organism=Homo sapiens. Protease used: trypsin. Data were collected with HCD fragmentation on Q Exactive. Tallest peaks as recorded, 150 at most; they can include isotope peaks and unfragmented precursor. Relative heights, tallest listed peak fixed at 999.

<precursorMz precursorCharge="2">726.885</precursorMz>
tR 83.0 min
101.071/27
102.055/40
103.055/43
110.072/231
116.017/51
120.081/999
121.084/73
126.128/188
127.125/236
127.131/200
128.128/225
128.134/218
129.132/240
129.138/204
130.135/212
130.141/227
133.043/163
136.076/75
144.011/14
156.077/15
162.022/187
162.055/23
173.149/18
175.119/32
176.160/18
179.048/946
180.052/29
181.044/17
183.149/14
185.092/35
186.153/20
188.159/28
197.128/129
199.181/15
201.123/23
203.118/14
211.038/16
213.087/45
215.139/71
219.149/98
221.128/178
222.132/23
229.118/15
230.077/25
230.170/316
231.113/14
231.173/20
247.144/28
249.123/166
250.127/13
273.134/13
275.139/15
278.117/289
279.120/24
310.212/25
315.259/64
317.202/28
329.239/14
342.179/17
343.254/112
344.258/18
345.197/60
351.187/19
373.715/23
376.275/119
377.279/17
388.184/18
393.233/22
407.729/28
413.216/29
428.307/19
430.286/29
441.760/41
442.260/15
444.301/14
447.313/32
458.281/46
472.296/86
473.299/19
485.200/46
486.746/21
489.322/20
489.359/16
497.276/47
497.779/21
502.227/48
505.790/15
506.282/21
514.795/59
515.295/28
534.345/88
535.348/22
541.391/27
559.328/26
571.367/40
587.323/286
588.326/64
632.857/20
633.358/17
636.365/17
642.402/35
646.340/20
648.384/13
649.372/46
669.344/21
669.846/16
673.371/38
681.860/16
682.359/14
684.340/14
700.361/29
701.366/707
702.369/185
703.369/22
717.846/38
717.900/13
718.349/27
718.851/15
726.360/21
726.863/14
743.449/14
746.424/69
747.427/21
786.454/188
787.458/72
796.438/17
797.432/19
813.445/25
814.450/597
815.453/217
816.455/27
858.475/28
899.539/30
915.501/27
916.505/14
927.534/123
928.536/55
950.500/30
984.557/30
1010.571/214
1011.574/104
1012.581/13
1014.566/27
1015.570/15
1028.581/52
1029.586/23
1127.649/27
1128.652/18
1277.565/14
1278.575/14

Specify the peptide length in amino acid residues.
It has 10 residues.

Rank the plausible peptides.
[+229.1629]-IEDNLITFVC[+57.0215]
Confidence in the match: 99%

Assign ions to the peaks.
- imm(E), 102.06
- imm(F), 120.08
- imm(F) M+1, 121.08
- tag reporter, 126.13
- tag reporter, 127.13
- tag reporter, 127.13
- tag reporter, 128.13
- tag reporter, 128.13
- tag reporter, 129.13
- tag reporter, 129.14
- tag reporter, 130.14
- tag reporter, 130.14
- imm(C(cam)), 133.04
- y1, 179.05
- y1 M+1, 180.05
- int. IT-H2O, 197.13
- int. IT, 215.14
- int. FV-CO, 219.15
- int. TF-CO, 221.13
- int. TF-CO M+1, 222.13
- int. DN, 230.08
- whole tag, 230.17
- int. TF-H2O, 231.11
- whole tag M+1, 231.17
- int. FV, 247.14
- int. TF, 249.12
- int. TF M+1, 250.13
- y2, 278.12
- y2 M+1, 279.12
- a1, 315.26
- b1, 343.25
- b1 M+1, 344.26
- a2, 444.30
- b2, 472.30
- b2 M+1, 473.30
- a3, 559.33
- b3, 587.32
- b3 M+1, 588.33
- a4, 673.37
- b4-NH3, 684.34
- b4, 701.37
- b4 M+1, 702.37
- b4 M+2, 703.37
- a5, 786.45
- a5 M+1, 787.46
- b5-H2O, 796.44
- b5, 814.45
- b5 M+1, 815.45
- b5 M+2, 816.46
- a6, 899.54
- b6, 927.53
- b6 M+1, 928.54
- b7-H2O, 1010.57
- b7-H2O M+1, 1011.57
- b7-H2O M+2, 1012.58
- b7, 1028.58
- b7 M+1, 1029.59

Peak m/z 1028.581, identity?
The ion b7 accounts for m/z 1028.581: the first 7 residues (IEDNLIT), charge 1+.

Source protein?
Collagen alpha-1(XII) chain (COL12A1, Q99715), residues 2492 to 2501.